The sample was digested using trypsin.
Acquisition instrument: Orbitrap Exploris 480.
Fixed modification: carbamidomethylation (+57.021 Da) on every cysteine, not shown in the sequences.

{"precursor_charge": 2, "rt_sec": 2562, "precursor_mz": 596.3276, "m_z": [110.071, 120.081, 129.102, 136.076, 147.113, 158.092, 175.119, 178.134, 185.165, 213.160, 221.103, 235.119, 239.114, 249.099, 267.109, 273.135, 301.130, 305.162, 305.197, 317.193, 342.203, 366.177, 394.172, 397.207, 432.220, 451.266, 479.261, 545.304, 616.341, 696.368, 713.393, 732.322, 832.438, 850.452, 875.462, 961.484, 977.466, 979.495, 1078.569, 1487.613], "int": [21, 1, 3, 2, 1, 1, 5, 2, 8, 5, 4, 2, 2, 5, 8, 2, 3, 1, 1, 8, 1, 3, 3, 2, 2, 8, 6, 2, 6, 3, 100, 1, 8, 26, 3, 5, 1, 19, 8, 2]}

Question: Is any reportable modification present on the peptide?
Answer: No modification to report.

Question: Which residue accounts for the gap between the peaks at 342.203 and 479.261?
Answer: The gap equals 137.058 and corresponds to histidine (H), which has a residue mass of 137.059.

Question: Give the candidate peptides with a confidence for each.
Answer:
1) IVEHPALDAAR - very strong, 99%

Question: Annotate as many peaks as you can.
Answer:
- imm(H), 110.071
- y1-NH3, 158.092
- y1, 175.119
- a2, 185.165
- b2, 213.160
- int(HP), 235.119
- int(EH-CO), 239.114
- int(EH-H2O), 249.099
- int(EH), 267.109
- y3, 317.193
- b3, 342.203
- int(VEH), 366.177
- int(PALD), 397.207
- y4, 432.220
- a4, 451.266
- b4, 479.261
- y5, 545.304
- y6, 616.341
- y7-NH3, 696.368
- y7, 713.393
- y8-H2O, 832.438
- y8, 850.452
- b8, 875.462
- y9-H2O, 961.484
- y9, 979.495
- y10, 1078.569

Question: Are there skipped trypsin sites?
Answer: No, none.